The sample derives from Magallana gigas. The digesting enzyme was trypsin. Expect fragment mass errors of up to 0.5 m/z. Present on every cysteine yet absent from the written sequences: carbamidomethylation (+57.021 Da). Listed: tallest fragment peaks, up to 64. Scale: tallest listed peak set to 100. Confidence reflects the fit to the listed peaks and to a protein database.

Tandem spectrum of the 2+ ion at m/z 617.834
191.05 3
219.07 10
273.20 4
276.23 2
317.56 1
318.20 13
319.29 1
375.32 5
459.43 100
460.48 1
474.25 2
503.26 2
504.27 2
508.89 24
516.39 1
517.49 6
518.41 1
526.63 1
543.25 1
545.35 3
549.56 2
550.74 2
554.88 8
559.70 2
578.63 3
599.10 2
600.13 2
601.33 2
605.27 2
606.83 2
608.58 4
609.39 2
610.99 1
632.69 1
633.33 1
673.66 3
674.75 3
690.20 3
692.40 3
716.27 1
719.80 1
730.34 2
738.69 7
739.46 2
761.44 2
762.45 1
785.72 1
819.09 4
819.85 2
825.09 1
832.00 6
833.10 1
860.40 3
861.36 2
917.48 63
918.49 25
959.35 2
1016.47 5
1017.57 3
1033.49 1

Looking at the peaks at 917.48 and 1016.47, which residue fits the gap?
For a gap of 98.99, the match is valine (V), with residue mass 99.07.

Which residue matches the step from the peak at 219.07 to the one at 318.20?
Gap of 99.13 observed, consistent with residue mass 99.07 for valine (V).

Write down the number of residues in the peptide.
The peptide is 11 residues long.

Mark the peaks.
375.32 = y3+ | 474.25 = y4+ | 545.35 = y5+ | 273.20 = y5++ | 692.40 = y6+ | 917.48 = y8+ | 459.43 = y8++ | 1016.47 = y9+ | 508.89 = y9++ | 219.07 = b2+ | 318.20 = b3+ | 543.25 = b5+ | 690.20 = b6+ | 860.40 = b8+ | 191.05 = a2+ | 861.36 = b8+ 13C | 918.49 = y8+ 13C | 1017.57 = y9+ 13C

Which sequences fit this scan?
{"SMVPQFAVVTR": "99%"}

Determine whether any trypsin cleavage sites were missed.
None were missed.

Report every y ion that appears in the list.
y3, y4, y5, y6, y8 and y9.

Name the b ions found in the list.
b2, b3, b5, b6 and b8.

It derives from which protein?
Sodium/potassium-transporting ATPase subunit alpha (CGI_10005591, K1R0L4), residues 207 to 217; the same sequence is also encoded elsewhere (other genes: 1).